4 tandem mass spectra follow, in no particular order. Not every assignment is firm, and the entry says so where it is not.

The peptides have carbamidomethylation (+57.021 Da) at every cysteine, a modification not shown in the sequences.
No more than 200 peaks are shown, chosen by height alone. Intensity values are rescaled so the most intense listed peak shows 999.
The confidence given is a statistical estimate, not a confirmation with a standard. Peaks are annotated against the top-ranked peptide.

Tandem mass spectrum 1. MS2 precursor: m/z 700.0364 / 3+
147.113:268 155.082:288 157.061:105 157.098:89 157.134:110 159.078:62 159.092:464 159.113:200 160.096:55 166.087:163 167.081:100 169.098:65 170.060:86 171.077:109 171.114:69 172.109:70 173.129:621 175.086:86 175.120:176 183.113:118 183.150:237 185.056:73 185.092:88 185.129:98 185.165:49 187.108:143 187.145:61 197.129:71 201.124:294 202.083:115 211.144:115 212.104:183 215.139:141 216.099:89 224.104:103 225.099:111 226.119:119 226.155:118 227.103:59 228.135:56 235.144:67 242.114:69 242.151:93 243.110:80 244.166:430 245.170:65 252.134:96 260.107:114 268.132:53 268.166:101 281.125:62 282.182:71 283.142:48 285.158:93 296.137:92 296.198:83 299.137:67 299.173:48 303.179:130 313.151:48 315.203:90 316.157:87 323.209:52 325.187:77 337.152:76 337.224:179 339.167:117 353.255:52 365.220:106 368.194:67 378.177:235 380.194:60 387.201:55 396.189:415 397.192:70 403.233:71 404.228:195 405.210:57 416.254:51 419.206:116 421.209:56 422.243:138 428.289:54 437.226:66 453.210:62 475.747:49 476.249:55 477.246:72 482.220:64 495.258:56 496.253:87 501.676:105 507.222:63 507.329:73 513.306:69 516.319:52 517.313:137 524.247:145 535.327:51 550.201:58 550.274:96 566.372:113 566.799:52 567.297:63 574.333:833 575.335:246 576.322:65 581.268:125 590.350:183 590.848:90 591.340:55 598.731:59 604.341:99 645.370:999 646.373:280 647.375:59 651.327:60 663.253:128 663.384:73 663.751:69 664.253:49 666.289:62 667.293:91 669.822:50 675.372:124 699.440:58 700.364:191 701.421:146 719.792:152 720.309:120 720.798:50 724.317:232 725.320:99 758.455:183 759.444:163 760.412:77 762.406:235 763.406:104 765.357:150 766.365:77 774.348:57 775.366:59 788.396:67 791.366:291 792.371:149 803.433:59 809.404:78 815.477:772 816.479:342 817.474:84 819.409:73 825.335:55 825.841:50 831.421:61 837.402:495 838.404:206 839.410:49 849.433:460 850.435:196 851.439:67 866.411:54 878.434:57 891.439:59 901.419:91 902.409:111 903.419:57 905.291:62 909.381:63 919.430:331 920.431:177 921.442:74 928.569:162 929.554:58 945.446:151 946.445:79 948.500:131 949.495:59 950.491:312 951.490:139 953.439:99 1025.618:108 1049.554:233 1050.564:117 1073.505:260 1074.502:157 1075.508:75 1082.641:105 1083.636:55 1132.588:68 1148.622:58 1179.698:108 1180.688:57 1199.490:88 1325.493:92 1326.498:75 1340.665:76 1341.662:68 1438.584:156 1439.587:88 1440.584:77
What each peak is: y(1) +R = 175.12, y(3) +GA = 303.18, y(4) +T = 404.23, y(5) +L = 517.31, y(6) +G = 574.33, y(7) +A = 645.37, y(8) +I = 758.46, y(9) +G = 815.48, y(10) +L = 928.57, y(11) +P = 1025.62, y(11)^2 = 513.31, y(12) +G = 1082.64, y(13) +P = 1179.70, y(13)^2 = 590.35, b(2) +GP = 155.08, b(3) +P(ox) = 268.13, b(5) +GA = 396.19, b(6) +Q = 524.25, b(7) +G = 581.27, b(11) = 919.43, b(13) +PG = 1073.51, b(16) +PLG = 1340.67, y(4)-NH3 = 387.20, b(5)-H2O = 378.18, b(6)-NH3 = 507.22, b(11)-H2O = 901.42, b(11)-NH3 = 902.41, a(5) = 368.19, a(6) = 496.25, a(11) = 891.44, parent^2 = 1049.55, int P(ox)GA = 242.11, int GIA = 242.15, int GPP = 252.13, int GPL = 268.17, int QGP = 283.14, int GSPG = 299.14, int GIAG = 299.17, int GPLG = 325.19, int PP(ox)GA = 339.17, int PGPL = 365.22, int QGPP = 380.19, int PGPLG = 422.24, int PGPLGI = 535.33, b(5)+i = 397.19, y(6)+i = 575.34, y(13)^2+i = 590.85, y(7)+i = 646.37, y(7)+2i = 647.38, y(9)+i = 816.48, b(11)-NH3+i = 903.42, b(11)+i = 920.43, b(11)+2i = 921.44, b(13)+i = 1074.50, b(13)+2i = 1075.51, y(12)+i = 1083.64, b(16)+i = 1341.66
Best match: GPP(ox)GAQGPPGSPGPLGIAGLTGAR
Confidence: 65%
Lower-ranked matches: none in contention

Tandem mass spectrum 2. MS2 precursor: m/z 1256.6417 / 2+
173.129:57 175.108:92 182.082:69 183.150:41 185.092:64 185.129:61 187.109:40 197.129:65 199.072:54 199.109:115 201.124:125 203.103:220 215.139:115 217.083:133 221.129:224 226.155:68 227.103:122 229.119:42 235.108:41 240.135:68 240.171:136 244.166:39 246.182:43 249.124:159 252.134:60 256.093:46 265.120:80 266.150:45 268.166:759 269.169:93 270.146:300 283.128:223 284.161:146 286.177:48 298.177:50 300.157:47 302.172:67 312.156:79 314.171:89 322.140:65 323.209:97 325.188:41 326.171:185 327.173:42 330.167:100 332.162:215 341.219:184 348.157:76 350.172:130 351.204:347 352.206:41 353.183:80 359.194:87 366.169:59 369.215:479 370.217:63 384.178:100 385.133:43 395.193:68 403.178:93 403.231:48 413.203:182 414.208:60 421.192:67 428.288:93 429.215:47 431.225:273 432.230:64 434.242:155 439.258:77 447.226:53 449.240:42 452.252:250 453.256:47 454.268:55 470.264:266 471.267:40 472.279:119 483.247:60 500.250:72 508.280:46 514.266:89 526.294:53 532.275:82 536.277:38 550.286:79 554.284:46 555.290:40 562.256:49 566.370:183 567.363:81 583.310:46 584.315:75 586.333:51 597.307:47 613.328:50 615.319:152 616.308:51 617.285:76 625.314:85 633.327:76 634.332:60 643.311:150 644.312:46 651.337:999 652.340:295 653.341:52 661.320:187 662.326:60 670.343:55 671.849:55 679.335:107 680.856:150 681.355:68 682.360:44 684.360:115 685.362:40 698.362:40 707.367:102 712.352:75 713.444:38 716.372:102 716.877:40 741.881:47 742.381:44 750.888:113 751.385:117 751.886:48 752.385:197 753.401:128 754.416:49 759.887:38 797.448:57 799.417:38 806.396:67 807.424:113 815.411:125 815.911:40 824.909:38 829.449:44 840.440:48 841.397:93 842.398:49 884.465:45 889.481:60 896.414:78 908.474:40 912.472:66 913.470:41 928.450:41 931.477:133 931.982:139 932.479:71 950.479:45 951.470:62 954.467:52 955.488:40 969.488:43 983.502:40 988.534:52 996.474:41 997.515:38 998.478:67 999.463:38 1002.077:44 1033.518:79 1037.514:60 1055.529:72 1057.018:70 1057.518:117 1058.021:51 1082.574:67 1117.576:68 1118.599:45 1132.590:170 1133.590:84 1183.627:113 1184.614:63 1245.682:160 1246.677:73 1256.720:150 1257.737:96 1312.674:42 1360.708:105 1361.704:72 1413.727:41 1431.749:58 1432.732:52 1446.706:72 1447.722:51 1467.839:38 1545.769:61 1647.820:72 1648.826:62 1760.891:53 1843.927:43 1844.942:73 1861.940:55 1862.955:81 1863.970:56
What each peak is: y(1) +Y = 182.08, y(2) +T = 283.13, y(3) +T = 384.18, y(4) +V = 483.25, y(5) +A = 554.28, y(6) +P = 651.34, y(7) +T = 752.39, b(2) +TF = 249.12, b(3) +T = 350.17, b(4) +V = 449.24, b(5) +T = 550.29, b(6) +E = 679.34, b(7) +K = 807.42, b(9) +PE = 1033.52, b(10) +V = 1132.59, b(11) +I = 1245.68, b(12) +D = 1360.71, b(12)^2 = 680.86, b(13) +A = 1431.75, b(13)^2 = 716.37, b(14)^2 +S = 759.89, b(15) +E = 1647.82, b(16) +L = 1760.89, b(17) +T = 1861.94, b(17)^2 = 931.48, y(2)-H2O = 265.12, y(3)-H2O = 366.17, y(5)-H2O = 536.28, y(6)-H2O = 633.33, y(17)-H2O^2 = 908.47, b(3)-H2O = 332.16, b(4)-H2O = 431.23, b(5)-H2O = 532.28, b(6)-H2O = 661.32, b(12)-H2O^2 = 671.85, b(13)-H2O = 1413.73, b(13)-H2O^2 = 707.37, b(14)-H2O^2 = 750.89, b(14)-NH3^2 = 751.39, b(15)-H2O^2 = 815.41, b(17)-H2O = 1843.93, b(17)-NH3 = 1844.94, a(2) = 221.13, int TPA-H2O = 252.13, int PAV = 268.17, int TPA = 270.15, int TVT-H2O = 284.16, int IDA = 300.16, int TVT = 302.17, int VTE-H2O = 312.16, int PEV = 326.17, int VTE = 330.17, int TEK = 359.19, int TPAV = 369.22, int PEVI = 439.26, int KPEV = 454.27, int PAVTT = 470.26, int PAV+i = 269.17, int PEV+i = 327.17, int TPAV+i = 370.22, b(4)-H2O+i = 432.23, int PAVTT+i = 471.27, y(6)-H2O+i = 634.33, y(6)+i = 652.34, y(6)+2i = 653.34, b(6)-H2O+i = 662.33, b(12)^2+i = 681.36, b(13)^2+i = 716.88, b(14)-NH3^2+i = 751.89, b(15)-H2O^2+i = 815.91, b(17)^2+i = 931.98, b(17)^2+2i = 932.48, b(10)+i = 1133.59, b(11)+i = 1246.68, b(12)+i = 1361.70, b(15)+i = 1648.83, b(17)+i = 1862.96, b(17)+2i = 1863.97
Best match: TFTVTEKPEVIDASELTPAVTTY
Confidence: 99%
Lower-ranked matches: none in contention

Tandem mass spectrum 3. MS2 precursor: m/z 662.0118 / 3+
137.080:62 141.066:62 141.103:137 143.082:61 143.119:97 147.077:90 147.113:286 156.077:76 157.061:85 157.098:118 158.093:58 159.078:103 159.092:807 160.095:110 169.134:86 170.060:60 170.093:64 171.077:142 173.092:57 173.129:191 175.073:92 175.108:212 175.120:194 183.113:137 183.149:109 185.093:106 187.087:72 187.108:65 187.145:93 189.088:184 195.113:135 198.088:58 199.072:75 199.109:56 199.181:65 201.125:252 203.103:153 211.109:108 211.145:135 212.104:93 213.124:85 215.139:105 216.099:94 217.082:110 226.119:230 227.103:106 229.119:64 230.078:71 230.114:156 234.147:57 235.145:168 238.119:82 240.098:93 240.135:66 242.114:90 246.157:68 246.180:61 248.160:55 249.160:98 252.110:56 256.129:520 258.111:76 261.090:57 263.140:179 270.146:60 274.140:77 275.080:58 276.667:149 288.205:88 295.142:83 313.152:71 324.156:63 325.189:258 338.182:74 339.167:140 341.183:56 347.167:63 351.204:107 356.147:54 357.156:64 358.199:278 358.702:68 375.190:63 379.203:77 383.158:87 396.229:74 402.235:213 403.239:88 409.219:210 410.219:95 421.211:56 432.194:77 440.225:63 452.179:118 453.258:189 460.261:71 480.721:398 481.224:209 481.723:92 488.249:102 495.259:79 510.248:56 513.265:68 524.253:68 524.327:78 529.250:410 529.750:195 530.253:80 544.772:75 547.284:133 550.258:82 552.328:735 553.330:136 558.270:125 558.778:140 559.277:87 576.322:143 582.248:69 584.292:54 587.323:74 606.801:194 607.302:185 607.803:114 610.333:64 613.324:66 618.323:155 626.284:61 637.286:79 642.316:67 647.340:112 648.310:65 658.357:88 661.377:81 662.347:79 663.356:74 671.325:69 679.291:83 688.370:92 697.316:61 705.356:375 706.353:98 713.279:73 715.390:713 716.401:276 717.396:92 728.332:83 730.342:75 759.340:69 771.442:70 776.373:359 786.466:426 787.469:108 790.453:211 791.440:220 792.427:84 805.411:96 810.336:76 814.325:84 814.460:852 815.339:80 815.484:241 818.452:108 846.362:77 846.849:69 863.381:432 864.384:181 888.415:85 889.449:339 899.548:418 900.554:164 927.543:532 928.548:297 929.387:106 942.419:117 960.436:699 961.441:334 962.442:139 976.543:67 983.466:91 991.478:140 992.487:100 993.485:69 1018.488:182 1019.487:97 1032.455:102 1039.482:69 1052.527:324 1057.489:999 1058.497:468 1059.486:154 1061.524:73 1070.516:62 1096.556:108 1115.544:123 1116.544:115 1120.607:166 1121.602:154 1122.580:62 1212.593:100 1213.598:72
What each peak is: y(1) +K = 147.11, y(2) +T = 248.16, y(3) +M = 379.20, y(5) +EE = 637.29, y(7) +PE = 863.38, y(7)^2 = 432.19, y(8) +P = 960.44, y(8)^2 = 480.72, y(9) +P = 1057.49, y(9)^2 = 529.25, b(4) = 453.26, b(5) +V = 552.33, b(5)^2 = 276.67, b(6) +Y = 715.39, b(6)^2 = 358.20, b(7) +V = 814.46, b(8) +L = 927.54, y(7)-NH3 = 846.36, y(8)-H2O = 942.42, y(9)-H2O = 1039.48, a(5) = 524.33, a(7) = 786.47, a(8) = 899.55, int PPE = 324.16, int PQV = 325.19, int PEE = 356.15, int PPPE = 421.21, int PQVY = 488.25, int PQVYV = 587.32, int PPPEEE = 679.29, int PPEEEM = 713.28, b(6)^2+i = 358.70, y(8)^2+i = 481.22, y(8)^2+2i = 481.72, y(9)^2+i = 529.75, y(9)^2+2i = 530.25, b(5)+i = 553.33, a(7)+i = 787.47, y(7)+i = 864.38, a(8)+i = 900.55, b(8)+i = 928.55, y(8)+i = 961.44, y(8)+2i = 962.44, y(9)+i = 1058.50
Best match: RAPQVYVLPPPEEEMTK
Confidence: 99%
Lower-ranked matches: none in contention

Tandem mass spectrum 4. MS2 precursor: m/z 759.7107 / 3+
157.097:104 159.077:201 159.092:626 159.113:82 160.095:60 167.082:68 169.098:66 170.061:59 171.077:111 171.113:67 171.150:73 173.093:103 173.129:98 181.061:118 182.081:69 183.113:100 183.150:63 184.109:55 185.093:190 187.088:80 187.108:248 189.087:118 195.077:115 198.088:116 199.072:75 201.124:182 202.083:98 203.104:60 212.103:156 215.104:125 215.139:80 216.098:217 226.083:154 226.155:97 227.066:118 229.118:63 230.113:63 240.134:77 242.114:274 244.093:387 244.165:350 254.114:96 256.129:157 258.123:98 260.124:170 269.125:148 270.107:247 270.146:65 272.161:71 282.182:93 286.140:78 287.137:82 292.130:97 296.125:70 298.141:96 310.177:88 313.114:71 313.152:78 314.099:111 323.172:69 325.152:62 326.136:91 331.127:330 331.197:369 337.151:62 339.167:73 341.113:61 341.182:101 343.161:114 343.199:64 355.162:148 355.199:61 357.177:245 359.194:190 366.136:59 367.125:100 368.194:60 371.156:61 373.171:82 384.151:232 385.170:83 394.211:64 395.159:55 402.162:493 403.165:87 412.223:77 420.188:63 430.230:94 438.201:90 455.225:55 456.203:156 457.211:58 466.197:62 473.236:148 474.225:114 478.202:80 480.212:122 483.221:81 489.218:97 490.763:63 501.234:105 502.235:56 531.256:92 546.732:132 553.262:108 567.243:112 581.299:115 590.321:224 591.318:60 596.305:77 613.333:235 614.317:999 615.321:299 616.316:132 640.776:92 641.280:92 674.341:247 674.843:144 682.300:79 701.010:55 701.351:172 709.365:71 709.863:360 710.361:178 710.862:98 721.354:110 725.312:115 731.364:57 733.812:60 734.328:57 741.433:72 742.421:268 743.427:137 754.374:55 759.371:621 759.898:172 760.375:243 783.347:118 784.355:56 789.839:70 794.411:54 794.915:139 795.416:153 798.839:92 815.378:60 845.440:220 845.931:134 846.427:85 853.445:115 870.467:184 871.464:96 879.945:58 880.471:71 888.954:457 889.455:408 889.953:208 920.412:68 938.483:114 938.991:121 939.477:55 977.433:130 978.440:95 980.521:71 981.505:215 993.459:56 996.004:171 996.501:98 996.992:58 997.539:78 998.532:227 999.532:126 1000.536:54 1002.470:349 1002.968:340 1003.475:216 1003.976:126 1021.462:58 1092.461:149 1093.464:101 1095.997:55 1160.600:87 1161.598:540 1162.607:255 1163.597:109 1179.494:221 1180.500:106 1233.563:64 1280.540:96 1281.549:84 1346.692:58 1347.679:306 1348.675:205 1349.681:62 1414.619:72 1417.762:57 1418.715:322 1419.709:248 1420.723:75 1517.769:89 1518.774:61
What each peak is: y(2) +PK = 244.17, y(3) +S = 331.20, y(6) +PGQ(deam) = 614.32, y(7) +K = 742.42, y(8) +Q = 870.47, y(9) +Q = 998.53, y(10) +Y = 1161.60, y(10)^2 = 581.30, y(11) +W = 1347.68, y(11)^2 = 674.34, y(12) +A = 1418.72, y(12)^2 = 709.86, y(13) +V = 1517.77, y(14)^2 +A = 794.92, y(15)^2 +T = 845.44, y(16)^2 +S = 888.95, y(17)^2 +V = 938.48, y(18)^2 +D = 996.00, b(2) +AS = 159.08, b(3) +Q = 287.14, b(4) +D = 402.16, b(5) +V = 501.23, y(2)-H2O = 226.16, y(3)-H2O^2 = 157.10, y(6)-H2O = 596.31, y(8)-NH3 = 853.45, y(9)-H2O = 980.52, y(9)-NH3 = 981.51, y(9)-H2O^2 = 490.76, y(12)-NH3^2 = 701.35, y(16)-H2O^2 = 879.95, b(3)-H2O = 269.13, b(3)-NH3 = 270.11, b(4)-H2O = 384.15, b(5)-H2O = 483.22, a(5) = 473.24, int VS-CO = 159.11, int SP-H2O = 167.08, int VS-H2O = 169.10, int ST-H2O = 171.08, int AV = 171.11, int TA = 173.09, int SP = 185.09, int VS = 187.11, int ST = 189.09, int SQ-H2O = 198.09, int DV = 215.10, int SQ = 216.10, int STA-H2O = 242.11, int QD = 244.09, int AW = 258.12, int STA = 260.12, int TAV = 272.16, int YQ = 292.13, int SQD-H2O = 313.11, int SQD = 331.13, int QDV = 343.16, int TAVA = 343.20, int VSTA = 359.19, int PGQ(deam)S = 371.16, int KPGQ(deam) = 412.22, int YQQ = 420.19, Imm-W = 159.09, Imm-W+i = 160.10, b(4)+i = 403.17, b(5)+i = 502.24, y(6)+i = 615.32, y(11)^2+i = 674.84, y(12)^2+i = 710.36, y(12)^2+2i = 710.86, y(7)+i = 743.43, y(14)^2+i = 795.42, y(8)+i = 871.46, y(16)^2+i = 889.46, y(16)^2+2i = 889.95, y(17)^2+i = 938.99, y(18)^2+i = 996.50, y(9)+i = 999.53, y(9)+2i = 1000.54, y(10)+i = 1162.61, y(11)+i = 1348.68, y(11)+2i = 1349.68, y(12)+i = 1419.71, y(12)+2i = 1420.72, y(13)+i = 1518.77
Best match: ASQDVSTAVAWYQQKPGQ(deam)SPK
Confidence: 95%
Lower-ranked matches: none in contention

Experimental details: Protein cleavage by trypsin. The fragmentation method was HCD, and the measurements were made on Q Exactive HF.